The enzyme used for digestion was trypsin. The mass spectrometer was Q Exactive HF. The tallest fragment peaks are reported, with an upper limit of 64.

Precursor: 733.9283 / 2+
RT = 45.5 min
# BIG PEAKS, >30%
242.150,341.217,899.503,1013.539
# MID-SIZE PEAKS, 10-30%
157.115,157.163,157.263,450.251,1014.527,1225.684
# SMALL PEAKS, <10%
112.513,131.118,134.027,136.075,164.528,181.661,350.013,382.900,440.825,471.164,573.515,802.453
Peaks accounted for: 802.453 is y7; 899.503 is y8; 450.251 is y8^2; 1013.539 is y9; 1225.684 is y11; 242.150 is b2; 341.217 is b3
Sequences that fit:
* IQVLNPPSVMLQK 90%
Formula: C66H115N17O18S | Theoretical neutral mass: 1465.8327 Da | Observed mass: 1465.842 Da | Stretches of unproven order: I1-Q2, P7-K13